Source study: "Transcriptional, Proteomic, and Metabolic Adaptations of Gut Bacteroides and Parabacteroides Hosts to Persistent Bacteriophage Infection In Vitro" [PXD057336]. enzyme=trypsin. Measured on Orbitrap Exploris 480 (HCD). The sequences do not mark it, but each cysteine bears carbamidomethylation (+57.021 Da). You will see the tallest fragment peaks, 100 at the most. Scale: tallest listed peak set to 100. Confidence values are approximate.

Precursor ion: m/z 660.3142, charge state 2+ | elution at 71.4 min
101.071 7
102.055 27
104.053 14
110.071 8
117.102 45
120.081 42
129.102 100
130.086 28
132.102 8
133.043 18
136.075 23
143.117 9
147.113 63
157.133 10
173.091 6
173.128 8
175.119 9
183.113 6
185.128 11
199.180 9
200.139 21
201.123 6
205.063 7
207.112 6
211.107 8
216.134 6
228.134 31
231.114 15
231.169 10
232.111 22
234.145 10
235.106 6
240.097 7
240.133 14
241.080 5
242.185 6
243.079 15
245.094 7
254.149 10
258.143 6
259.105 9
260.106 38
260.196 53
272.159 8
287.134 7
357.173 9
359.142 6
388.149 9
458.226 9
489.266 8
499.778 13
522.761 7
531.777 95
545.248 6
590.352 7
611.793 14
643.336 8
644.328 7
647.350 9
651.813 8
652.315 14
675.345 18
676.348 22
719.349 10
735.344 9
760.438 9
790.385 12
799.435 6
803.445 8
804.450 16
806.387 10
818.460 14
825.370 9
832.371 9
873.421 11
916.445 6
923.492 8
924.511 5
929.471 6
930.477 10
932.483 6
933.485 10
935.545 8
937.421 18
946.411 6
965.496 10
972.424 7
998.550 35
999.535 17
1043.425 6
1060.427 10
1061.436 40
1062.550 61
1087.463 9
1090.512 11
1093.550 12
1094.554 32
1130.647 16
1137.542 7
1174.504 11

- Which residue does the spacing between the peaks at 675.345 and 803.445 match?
  The residue mass of lysine (K) is 128.095, which matches the gap of 128.100.

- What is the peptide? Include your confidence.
    [Gln->pyro-Glu]-QFEEKWNDLK (confidence 99%)

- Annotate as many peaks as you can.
  129.102 y1-H2O
147.113 y1
260.196 y2
120.081 imm(F)
130.086 y1-NH3
102.055 imm(E)
675.345 y5
231.114 a2
1060.427 b8
388.149 b3
259.105 b2
458.226 y7-NH3²⁺
803.445 y6
489.266 y4
101.071 imm(Q)
242.185 y2-H2O
932.483 y7

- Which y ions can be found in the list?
  y1, y2, y4, y5, y6 and y7.